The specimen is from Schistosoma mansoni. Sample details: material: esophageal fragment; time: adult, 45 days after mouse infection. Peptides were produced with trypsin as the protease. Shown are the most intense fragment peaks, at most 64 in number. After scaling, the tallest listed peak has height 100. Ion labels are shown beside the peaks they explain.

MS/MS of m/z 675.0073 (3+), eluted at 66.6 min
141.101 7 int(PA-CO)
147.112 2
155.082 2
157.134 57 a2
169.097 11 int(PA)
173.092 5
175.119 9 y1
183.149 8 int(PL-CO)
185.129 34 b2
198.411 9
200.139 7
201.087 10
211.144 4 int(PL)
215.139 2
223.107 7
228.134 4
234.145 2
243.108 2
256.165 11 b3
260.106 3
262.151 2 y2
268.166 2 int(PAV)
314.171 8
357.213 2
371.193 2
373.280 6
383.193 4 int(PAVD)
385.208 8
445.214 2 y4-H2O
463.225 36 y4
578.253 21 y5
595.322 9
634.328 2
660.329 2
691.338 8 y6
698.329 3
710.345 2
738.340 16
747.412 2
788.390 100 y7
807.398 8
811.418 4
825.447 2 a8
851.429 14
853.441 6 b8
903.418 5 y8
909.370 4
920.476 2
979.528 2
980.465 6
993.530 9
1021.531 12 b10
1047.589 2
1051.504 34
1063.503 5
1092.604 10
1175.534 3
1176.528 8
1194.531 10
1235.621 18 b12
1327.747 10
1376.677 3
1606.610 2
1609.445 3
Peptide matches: {"AIAELGIYPAVDPLDSNSR and a sodium ion in place of a proton (+21.982 Da), position not fixed by the fragments": 0.90}
Taxon: Schistosoma mansoni
Measured neutral mass: 2022.000 Da